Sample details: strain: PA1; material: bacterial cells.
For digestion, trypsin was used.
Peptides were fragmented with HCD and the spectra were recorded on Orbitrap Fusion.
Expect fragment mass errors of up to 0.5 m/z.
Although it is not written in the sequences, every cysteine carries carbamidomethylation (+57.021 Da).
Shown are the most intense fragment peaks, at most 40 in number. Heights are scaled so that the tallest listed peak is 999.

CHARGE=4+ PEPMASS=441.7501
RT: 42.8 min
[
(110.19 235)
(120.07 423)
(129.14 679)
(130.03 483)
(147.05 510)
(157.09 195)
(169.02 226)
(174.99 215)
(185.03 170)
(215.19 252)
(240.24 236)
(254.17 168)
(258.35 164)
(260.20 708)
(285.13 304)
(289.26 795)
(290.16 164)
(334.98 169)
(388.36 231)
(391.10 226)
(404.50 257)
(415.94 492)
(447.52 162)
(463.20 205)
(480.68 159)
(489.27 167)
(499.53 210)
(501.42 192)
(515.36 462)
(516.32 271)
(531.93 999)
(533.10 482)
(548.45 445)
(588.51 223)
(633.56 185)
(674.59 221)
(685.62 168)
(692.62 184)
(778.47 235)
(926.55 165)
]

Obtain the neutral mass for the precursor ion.
M = (m/z − 1.00728) × 4 = 1762.971 Da.

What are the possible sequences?
1. AGLHVTLIEKDAQVGGR | 99%

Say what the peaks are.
[(531.93, "b10++"), (289.26, "y3+"), (129.14, "b2+"), (415.94, "y8++"), (516.32, "y5+"), (215.19, "y2-NH3+"), (110.19, "imm. H"), (388.36, "y4+"), (157.09, "y1-H2O+"), (480.68, "y9++")]

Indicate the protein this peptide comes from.
Phytoene desaturase (crtI, A0AAX3WDA2), residues 35 to 51 (shared; other genes: 2).